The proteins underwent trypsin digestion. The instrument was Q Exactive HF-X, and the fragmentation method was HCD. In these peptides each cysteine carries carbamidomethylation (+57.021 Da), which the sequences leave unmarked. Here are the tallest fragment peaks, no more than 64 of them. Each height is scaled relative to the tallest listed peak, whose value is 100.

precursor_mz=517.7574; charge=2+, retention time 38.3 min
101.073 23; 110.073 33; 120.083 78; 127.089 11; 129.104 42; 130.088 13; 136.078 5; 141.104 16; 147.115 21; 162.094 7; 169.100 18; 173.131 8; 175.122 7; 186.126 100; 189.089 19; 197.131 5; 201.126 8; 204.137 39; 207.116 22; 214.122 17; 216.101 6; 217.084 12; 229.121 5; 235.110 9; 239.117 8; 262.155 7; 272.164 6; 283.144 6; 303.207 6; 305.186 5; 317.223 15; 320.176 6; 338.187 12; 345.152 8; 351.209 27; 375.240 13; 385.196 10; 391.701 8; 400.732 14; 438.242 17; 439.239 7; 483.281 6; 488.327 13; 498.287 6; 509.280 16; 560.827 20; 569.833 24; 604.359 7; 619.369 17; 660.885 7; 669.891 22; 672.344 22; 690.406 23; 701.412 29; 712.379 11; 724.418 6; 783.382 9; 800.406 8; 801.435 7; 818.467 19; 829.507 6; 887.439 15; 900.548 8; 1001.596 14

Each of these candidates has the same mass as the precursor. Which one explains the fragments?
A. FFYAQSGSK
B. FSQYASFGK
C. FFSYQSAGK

Option B.

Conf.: 0.99
Marked peaks: imm Q 101.07; imm F 120.08; y1-H2O 129.10; y1-NH3 130.09; imm Y 136.08; y1 147.12; y2-H2O 186.13; y2 204.14; a2 207.12; b2 235.11; y3 351.21; y7-H2O++ 391.70; y4 438.24; y5 509.28; y6 672.34; y7-NH3 783.38; y7 800.41; y8 887.44